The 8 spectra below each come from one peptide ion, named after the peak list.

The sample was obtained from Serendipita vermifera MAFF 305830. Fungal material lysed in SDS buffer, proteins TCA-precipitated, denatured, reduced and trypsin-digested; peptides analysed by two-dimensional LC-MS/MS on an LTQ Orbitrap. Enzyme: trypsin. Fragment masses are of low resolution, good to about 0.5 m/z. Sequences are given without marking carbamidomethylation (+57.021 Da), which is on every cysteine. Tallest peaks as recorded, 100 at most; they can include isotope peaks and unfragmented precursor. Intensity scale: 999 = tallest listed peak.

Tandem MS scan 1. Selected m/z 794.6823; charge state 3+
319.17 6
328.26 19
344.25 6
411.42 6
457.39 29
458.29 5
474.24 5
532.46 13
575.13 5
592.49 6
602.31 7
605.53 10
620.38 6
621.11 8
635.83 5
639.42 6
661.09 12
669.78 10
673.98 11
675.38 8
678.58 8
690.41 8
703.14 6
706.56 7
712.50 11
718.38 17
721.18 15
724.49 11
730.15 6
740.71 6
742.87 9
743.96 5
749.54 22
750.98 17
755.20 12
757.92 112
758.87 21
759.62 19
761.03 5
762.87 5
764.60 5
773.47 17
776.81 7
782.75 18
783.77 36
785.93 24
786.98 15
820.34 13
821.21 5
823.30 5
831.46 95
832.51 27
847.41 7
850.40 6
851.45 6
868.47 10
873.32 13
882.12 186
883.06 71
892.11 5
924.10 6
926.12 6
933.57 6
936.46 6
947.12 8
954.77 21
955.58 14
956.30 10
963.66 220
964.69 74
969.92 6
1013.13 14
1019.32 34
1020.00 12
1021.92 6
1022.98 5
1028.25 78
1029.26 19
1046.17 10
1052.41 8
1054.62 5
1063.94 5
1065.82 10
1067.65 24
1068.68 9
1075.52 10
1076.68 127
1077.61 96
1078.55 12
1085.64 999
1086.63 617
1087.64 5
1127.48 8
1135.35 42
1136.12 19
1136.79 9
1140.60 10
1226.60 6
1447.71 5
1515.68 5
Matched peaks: 457.39 = b4 | 458.29 = b4 M+1 | 757.92 = y12²⁺ | 831.46 = y13²⁺ | 882.12 = y14²⁺ | 963.66 = y15²⁺ | 1076.68 = y17-H2O²⁺ | 1085.64 = y17²⁺ | 1135.35 = y18²⁺
Peptide matches:
1) IVDEYTFCQYQDYNTAHSK | 0.99
Elemental formula: C105H148N26O36S
Calculated monoisotopic mass: 2381.0270 Da
Error: -0.8 ppm
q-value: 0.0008
Protein: Glycoside hydrolase family 5 protein (M408DRAFT_327240, A0A0C2XSA6)
Location: 79-97

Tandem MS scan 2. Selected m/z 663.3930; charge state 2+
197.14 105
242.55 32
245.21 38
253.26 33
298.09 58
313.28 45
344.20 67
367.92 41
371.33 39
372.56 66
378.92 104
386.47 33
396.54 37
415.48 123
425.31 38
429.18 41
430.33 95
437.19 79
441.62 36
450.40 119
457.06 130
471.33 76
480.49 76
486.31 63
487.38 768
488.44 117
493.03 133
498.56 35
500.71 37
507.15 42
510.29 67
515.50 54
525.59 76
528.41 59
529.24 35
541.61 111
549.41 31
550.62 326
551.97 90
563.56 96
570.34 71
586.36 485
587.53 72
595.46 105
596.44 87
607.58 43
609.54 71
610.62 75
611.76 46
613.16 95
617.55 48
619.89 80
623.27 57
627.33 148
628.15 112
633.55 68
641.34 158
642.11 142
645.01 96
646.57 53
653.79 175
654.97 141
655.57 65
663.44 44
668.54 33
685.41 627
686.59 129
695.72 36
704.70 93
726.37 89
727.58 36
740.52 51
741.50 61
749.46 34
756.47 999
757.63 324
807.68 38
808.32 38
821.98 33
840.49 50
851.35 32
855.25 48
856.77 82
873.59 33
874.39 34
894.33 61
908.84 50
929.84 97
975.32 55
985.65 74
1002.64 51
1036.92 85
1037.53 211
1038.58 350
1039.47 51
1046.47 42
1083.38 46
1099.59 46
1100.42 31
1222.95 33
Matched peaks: 378.92 = y7²⁺ | 471.33 = b4 | 487.38 = y4 | 488.44 = y4 M+1 | 493.03 = y9²⁺ | 550.62 = y10²⁺ | 570.34 = b5 | 586.36 = y5 | 587.53 = y5 M+1 | 623.27 = b6-H2O | 641.34 = b6 | 685.41 = y6 | 686.59 = y6 M+1 | 740.52 = b7 | 756.47 = y7 | 757.63 = y7 M+1 | 1099.59 = y10 | 1100.42 = y10 M+1
Peptide matches:
1) IIDEVAVVPSKR | 0.99
Elemental formula: C59H104N16O18
Calculated monoisotopic mass: 1324.7715 Da
Error: -0.0 ppm
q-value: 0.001
Protein: 40S ribosomal protein S17 (M408DRAFT_330814, A0A0C2WI38)
Location: 34-45

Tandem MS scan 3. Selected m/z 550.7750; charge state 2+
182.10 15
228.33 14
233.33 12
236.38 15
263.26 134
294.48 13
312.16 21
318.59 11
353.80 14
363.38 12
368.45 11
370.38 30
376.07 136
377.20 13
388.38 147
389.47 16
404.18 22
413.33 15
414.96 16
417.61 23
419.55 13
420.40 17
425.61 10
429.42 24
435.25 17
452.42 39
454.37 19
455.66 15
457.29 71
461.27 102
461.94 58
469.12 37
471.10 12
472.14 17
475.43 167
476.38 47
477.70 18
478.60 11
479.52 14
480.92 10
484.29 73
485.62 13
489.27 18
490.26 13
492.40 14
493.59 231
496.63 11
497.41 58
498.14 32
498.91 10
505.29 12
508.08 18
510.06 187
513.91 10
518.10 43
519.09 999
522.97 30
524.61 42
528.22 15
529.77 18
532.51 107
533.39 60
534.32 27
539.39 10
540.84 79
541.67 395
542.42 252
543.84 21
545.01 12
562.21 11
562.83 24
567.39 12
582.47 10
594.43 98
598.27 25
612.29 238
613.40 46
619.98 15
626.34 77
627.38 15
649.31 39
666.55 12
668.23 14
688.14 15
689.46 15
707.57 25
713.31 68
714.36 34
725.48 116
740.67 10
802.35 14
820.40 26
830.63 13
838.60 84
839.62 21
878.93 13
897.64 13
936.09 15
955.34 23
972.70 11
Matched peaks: 263.26 = b2 | 370.38 = y4-H2O | 376.07 = b3 | 377.20 = b3 M+1 | 388.38 = y4 | 389.47 = y4 M+1 | 457.29 = y5-H2O | 461.27 = a4 | 475.43 = y5 | 476.38 = y5 M+1 | 493.59 = y9²⁺ | 541.67 = precursor-H2O²⁺ | 594.43 = y6-H2O | 612.29 = y6 | 613.40 = y6 M+1 | 626.34 = b5 | 627.38 = b5 M+1 | 707.57 = y7-H2O | 713.31 = b6 | 714.36 = b6 M+1 | 725.48 = y7 | 838.60 = y8 | 839.62 = y8 M+1
Peptide matches:
1) DM[Oxidation]LLHSPSGK | 0.99
Elemental formula: C46H77N13O16S
Calculated monoisotopic mass: 1099.5332 Da
Error: +2.0 ppm
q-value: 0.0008
Protein: galacturonan 1,4-alpha-galacturonidase (M408DRAFT_66885, A0A0C2XLR1)
Location: 119-128

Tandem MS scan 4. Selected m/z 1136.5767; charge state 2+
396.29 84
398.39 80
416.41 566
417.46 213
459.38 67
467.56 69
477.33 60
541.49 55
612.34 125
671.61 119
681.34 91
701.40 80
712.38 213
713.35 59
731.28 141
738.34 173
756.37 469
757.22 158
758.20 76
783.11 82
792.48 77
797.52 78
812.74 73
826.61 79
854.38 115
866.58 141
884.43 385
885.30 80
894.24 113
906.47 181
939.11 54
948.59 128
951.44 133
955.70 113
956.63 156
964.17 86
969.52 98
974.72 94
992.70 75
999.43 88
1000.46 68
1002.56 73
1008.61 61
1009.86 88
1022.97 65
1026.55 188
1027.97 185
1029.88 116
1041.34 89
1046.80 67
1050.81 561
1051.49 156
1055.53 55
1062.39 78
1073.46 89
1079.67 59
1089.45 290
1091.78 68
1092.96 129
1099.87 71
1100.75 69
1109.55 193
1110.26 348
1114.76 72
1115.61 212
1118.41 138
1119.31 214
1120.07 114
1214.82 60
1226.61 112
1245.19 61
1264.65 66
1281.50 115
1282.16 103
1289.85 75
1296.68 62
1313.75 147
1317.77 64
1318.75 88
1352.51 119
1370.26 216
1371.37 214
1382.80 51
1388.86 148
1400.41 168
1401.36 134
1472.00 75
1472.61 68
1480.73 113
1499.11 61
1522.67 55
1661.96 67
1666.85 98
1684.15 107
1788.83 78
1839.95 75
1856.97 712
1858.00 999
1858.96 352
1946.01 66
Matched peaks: 396.29 = b5-H2O | 416.41 = y4 | 417.46 = y4 M+1 | 712.38 = b9-H2O | 713.35 = b9-H2O M+1 | 738.34 = y7-H2O | 756.37 = y7 | 757.22 = y7 M+1 | 854.38 = b11-H2O | 884.43 = y8 | 885.30 = y8 M+1 | 955.70 = y9 | 1008.61 = y10-H2O | 1026.55 = y10 | 1050.81 = y23²⁺ | 1109.55 = y11-H2O | 1226.61 = y12 | 1296.68 = y13-NH3 | 1313.75 = y13 | 1317.77 = b16 | 1382.80 = y14-H2O | 1388.86 = b17 | 1839.95 = b21-NH3 | 1856.97 = b21 | 1858.00 = b21 M+1 | 1858.96 = y20 | 1946.01 = y21
Peptide matches:
1) TAGPSAGTSAASSVTAAKPQDPATK | 0.99
Elemental formula: C94H158N28O37
Calculated monoisotopic mass: 2271.1343 Da
Error: +2.0 ppm
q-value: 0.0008
Protein: LsmAD domain-containing protein (M408DRAFT_149333, A0A0C2XW96)
Location: 438-462

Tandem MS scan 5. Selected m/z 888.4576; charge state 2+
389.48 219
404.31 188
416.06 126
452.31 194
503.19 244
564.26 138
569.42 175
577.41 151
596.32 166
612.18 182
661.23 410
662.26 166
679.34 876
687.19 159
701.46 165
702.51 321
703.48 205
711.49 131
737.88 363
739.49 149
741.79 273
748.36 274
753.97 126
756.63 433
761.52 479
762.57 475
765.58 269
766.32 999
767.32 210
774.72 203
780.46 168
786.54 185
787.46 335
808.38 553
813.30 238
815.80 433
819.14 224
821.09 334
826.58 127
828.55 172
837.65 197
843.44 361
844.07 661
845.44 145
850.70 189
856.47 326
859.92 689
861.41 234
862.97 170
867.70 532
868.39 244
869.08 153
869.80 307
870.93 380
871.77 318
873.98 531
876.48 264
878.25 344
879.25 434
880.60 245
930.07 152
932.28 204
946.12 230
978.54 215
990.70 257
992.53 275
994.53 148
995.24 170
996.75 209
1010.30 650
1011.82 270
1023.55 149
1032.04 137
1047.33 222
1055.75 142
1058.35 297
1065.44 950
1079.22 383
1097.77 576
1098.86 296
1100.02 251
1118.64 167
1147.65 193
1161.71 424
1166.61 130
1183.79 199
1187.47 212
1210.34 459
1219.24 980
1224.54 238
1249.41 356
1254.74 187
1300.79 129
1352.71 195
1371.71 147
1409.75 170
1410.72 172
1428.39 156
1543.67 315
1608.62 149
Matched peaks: 564.26 = y5 | 679.34 = y6 | 711.49 = b8 | 766.32 = y7 | 767.32 = y7 M+1 | 780.46 = b9-H2O | 861.41 = y8-H2O | 978.54 = y9 | 992.53 = b11-H2O | 1065.44 = y10 | 1249.41 = y12 | 1409.75 = b15-H2O | 1410.72 = b15-NH3
Peptide matches:
1) AGEVAVLASVLSDSQDSK | 0.90
Elemental formula: C74H126N20O30
Calculated monoisotopic mass: 1774.8949 Da
Error: +3.2 ppm
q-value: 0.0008
Protein: 5-methyltetrahydropteroyltriglutamate--homocysteine S-methyltransferase (M408DRAFT_67761, A0A0C3AYI7)
Location: 359-376

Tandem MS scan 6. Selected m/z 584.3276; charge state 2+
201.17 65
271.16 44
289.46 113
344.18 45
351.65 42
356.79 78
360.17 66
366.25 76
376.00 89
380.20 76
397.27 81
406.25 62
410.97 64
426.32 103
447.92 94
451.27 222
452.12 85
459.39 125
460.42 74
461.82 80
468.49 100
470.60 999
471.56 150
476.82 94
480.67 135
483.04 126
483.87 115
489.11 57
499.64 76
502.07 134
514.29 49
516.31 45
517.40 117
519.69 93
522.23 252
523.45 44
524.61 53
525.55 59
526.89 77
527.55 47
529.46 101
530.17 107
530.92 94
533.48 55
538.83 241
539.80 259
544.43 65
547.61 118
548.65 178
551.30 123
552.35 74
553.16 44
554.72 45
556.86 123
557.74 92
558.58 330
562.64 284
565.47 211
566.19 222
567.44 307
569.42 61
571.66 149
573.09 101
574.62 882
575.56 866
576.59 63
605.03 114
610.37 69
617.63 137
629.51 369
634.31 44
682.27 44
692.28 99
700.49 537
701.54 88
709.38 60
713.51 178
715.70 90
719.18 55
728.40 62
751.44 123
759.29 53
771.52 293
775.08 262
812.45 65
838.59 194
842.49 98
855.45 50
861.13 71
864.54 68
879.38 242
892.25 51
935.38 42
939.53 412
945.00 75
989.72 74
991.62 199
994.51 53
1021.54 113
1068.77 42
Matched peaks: 271.16 = y3-H2O | 289.46 = y3 | 360.17 = y4 | 380.20 = b5-NH3 | 397.27 = b5 | 451.27 = b6-NH3 | 452.12 = b6-NH3 M+1 | 459.39 = y5 | 468.49 = b6 | 470.60 = y11²⁺ | 522.23 = b7-NH3 | 558.58 = y6 | 610.37 = b8 | 629.51 = y7 | 692.28 = b9-NH3 | 700.49 = y8 | 701.54 = y8 M+1 | 709.38 = b9 | 771.52 = y9 | 842.49 = y10 | 879.38 = b11 | 939.53 = y11 | 1021.54 = b13
Peptide matches:
1) GGNPAAAAVVAAAK | 0.99
Elemental formula: C50H86N16O16
Calculated monoisotopic mass: 1166.6408 Da
Error: -0.1 ppm
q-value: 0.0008
Protein: RRM domain-containing protein (M408DRAFT_37398, A0A0C3B960)
Location: 36-49

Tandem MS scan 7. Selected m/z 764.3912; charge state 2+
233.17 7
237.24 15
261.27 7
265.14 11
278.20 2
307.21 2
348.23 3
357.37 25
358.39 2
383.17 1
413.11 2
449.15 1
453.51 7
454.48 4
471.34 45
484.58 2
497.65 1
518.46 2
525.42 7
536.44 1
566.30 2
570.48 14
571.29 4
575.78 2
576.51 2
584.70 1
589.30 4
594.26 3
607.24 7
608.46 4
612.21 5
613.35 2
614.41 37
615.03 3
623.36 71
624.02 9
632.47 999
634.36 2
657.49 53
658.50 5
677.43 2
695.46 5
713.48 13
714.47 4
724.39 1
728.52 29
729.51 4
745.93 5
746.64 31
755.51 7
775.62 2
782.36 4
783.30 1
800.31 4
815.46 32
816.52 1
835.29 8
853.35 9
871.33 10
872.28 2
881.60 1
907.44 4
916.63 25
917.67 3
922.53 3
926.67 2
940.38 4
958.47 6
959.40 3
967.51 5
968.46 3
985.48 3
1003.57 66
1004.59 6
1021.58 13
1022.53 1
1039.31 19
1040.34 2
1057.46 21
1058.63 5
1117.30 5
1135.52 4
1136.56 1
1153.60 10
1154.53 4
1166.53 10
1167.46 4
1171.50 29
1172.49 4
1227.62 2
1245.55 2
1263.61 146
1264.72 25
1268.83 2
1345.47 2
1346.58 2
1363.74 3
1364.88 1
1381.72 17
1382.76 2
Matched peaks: 357.37 = y3 | 358.39 = y3 M+1 | 471.34 = y4 | 623.36 = y12-H2O²⁺ | 632.47 = y12²⁺ | 657.49 = y6 | 658.50 = y6 M+1 | 728.52 = y7 | 729.51 = y7 M+1 | 815.46 = y8 | 816.52 = y8 M+1 | 916.63 = y9 | 917.67 = y9 M+1 | 1003.57 = y10 | 1004.59 = y10 M+1 | 1057.46 = b10 | 1058.63 = b10 M+1 | 1171.50 = b11 | 1172.49 = b11 M+1 | 1263.61 = y12 | 1264.72 = y12 M+1
Peptide matches:
1) TYPYSTSASVNPLK | 0.99
Elemental formula: C69H106N16O23
Calculated monoisotopic mass: 1526.7617 Da
Error: +4.0 ppm
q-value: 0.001
Protein: Extracellular metalloproteinase (M408DRAFT_93800, A0A0C3BBV4)
Location: 487-500

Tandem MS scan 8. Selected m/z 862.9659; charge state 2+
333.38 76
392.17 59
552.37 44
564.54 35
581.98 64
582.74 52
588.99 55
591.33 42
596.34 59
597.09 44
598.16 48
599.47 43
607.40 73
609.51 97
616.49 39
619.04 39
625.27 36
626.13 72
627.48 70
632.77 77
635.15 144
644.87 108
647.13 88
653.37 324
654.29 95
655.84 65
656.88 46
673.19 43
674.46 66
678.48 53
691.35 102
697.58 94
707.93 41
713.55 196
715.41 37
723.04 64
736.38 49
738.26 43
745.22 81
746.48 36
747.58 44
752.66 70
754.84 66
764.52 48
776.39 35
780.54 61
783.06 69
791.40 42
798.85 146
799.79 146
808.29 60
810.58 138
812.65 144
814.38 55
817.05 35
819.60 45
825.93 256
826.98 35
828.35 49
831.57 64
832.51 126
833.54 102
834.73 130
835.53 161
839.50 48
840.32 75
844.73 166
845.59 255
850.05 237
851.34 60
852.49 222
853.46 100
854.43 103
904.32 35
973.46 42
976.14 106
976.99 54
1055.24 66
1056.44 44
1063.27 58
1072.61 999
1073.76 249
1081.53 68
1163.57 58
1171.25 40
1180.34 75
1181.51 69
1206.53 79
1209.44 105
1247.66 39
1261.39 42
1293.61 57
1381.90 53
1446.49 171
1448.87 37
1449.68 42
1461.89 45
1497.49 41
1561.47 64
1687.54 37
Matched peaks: 333.38 = y3 | 625.27 = a5 | 627.48 = y6-NH3 | 635.15 = b5-H2O | 653.37 = b5 | 654.29 = b5 M+1 | 713.55 = y13²⁺ | 745.22 = y7 | 851.34 = b7 | 1072.61 = y10 | 1073.76 = y10 M+1 | 1081.53 = b9 | 1209.44 = y11 | 1461.89 = b13-H2O
Peptide matches:
1) WLDTHPTETVIVSVK | 0.99
Elemental formula: C79H125N19O24
Calculated monoisotopic mass: 1723.9145 Da
Error: +1.6 ppm
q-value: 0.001
Protein: Phosphatidylinositol-specific phospholipase C X domain-containing protein (M408DRAFT_331671, A0A0C2X5Z1)
Location: 85-99